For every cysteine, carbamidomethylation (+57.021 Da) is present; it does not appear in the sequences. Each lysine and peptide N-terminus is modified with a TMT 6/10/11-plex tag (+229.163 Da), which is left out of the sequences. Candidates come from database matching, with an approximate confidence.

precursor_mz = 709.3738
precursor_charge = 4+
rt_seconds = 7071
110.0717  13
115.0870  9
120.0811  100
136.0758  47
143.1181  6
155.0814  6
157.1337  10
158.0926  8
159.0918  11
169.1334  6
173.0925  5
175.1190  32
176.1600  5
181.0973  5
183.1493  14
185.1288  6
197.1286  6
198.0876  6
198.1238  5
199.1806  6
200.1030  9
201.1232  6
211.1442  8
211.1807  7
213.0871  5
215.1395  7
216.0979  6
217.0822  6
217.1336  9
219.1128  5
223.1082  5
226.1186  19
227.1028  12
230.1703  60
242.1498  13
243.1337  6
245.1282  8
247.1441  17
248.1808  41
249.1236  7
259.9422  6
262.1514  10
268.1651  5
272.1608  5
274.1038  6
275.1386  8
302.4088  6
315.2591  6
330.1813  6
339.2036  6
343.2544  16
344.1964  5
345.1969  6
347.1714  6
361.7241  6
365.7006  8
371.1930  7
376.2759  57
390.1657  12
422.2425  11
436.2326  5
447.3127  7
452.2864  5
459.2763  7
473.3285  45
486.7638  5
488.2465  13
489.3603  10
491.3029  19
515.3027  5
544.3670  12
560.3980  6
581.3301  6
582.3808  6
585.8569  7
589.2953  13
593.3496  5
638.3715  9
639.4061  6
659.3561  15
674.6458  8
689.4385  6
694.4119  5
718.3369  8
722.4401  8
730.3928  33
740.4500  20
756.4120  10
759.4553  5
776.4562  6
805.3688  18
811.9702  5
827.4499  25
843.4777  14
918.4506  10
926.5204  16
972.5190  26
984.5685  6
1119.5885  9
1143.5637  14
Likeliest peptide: TQAEALEFLQAFLPQLSETPESR
Chance of being right: 0.99
Modified residues: only the fixed ones
Chemical formula: C124[13C]4H201N30[15N]O41
Matched intensity: 34%
Bond coverage: 14 of 22
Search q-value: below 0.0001
Order taken from the database: T1-Q2, A3-E4, L9-L13, P14-Q15, P20-E21
Ions assigned: 120.0811 Imm-F | 230.1703 cleaved tag | 730.3928 b5 | 175.1190 y1 | 972.5190 b7 | 805.3688 y7 | 659.3561 b4 | 843.4777 b6 | 1143.5637 y10 | 589.2953 y5 | 488.2465 y4 | 262.1514 y2 | 918.4506 y8 | 1119.5885 b8 | 718.3369 y6 | 158.0926 y1-NH3 | 459.2763 b2 | 339.2036 internal-LPQ | 347.1714 internal-QAF | 452.2864 internal-LPQL

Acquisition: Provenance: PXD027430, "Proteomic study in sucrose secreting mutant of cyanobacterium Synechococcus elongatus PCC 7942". The analysed material came from Synechococcus elongatus PCC 7942 = FACHB-805. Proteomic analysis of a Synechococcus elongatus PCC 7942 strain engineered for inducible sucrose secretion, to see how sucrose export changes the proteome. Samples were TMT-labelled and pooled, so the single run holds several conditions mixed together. Conditions of this sample: strain: PCC 7942. Peptides were produced with trypsin as the protease. Analysis was carried out on Q Exactive HF.